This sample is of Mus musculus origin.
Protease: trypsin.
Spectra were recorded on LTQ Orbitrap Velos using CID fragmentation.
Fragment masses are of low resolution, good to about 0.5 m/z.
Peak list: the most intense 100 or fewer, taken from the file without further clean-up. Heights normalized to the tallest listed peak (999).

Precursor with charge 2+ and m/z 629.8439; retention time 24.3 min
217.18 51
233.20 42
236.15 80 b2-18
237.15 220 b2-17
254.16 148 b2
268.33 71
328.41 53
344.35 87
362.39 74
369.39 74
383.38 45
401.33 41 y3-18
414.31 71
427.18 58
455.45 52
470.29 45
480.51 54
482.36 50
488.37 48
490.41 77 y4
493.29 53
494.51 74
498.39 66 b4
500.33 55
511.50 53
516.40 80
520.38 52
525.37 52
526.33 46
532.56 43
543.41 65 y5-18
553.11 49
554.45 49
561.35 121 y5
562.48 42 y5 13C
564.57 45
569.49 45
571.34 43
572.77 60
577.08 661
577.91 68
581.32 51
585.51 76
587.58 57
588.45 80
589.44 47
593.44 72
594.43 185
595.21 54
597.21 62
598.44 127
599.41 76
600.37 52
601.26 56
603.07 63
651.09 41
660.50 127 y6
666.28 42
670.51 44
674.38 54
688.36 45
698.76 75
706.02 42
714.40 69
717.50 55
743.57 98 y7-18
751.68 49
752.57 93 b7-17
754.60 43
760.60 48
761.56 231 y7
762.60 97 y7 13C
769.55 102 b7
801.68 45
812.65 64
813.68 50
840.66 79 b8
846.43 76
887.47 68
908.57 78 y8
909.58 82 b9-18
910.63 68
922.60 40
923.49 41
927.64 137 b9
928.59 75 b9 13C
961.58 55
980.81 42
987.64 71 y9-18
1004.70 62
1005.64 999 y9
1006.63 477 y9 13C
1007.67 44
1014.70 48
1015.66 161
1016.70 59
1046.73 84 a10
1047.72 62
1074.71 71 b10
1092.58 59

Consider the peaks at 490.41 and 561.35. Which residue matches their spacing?
The observed gap, 70.94, agrees with the residue mass of alanine (A), 71.04.

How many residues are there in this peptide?
Its length is 11 residues.

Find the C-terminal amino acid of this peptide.
That is arginine (R).

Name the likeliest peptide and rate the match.
SR[Label:13C(6)15N(4)]PFTVAASFR[Label:13C(6)15N(4)]
ID confidence: 99%

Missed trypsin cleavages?
Missed sites: 0.

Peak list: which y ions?
y4, y5, y6, y7, y8 and y9.